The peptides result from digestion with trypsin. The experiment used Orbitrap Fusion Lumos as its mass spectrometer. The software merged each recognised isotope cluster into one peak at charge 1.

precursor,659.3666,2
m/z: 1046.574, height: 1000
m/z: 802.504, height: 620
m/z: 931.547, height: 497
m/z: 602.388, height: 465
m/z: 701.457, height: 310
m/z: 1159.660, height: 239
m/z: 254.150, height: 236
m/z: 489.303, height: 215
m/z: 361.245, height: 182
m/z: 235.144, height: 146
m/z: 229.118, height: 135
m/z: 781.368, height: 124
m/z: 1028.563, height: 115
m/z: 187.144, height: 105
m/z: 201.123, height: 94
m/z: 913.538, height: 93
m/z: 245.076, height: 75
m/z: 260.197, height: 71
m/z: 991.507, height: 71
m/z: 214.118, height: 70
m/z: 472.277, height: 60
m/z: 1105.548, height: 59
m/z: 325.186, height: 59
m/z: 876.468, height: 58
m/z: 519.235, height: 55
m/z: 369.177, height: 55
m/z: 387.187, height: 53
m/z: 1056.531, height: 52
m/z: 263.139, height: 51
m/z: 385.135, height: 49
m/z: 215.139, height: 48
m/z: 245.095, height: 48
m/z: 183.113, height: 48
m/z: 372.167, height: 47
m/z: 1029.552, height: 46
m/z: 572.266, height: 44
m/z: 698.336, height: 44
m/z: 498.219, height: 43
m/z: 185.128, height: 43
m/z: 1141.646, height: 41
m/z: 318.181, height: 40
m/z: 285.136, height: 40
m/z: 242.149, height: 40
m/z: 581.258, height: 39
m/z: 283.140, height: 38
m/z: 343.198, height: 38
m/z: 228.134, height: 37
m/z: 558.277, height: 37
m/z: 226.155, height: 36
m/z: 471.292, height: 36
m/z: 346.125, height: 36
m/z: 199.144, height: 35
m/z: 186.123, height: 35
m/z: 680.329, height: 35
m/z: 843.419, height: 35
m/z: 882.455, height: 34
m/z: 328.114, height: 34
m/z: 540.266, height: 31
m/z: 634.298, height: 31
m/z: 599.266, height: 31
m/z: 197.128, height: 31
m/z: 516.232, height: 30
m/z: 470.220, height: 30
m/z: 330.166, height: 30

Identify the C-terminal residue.
K (lysine).

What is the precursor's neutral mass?
It is 1316.719 Da, since (m/z − 1.00728) × 2 gives that value.

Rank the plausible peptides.
GTLDETVLQTLK
Match confidence: secure
Also possible: none close

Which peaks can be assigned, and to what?
260.197 y2 +LK, 361.245 y3 +T, 489.303 y4 +Q, 602.388 y5 +L, 701.457 y6 +V, 802.504 y7 +T, 931.547 y8 +E, 1046.574 y9 +D, 1159.660 y10 +L, 387.187 b4, 516.232 b5 +E, 471.292 y4-H2O, 472.277 y4-NH3, 913.538 y8-H2O, 1028.563 y9-H2O, 1029.552 y9-NH3, 1141.646 y10-H2O, 254.150 b3-H2O, 369.177 b4-H2O, 498.219 b5-H2O, 599.266 b6-H2O, 698.336 b7-H2O, 183.113 internal-TV-H2O, 187.144 internal-TL-CO, 197.128 internal-TL-H2O, 201.123 internal-TV, 215.139 internal-TL, 229.118 internal-LD, 242.149 internal-LQ, 245.076 internal-DE, 325.186 internal-LQT-H2O, 328.114 internal-DET-H2O, 330.166 internal-TLD, 343.198 internal-LQT, 346.125 internal-DET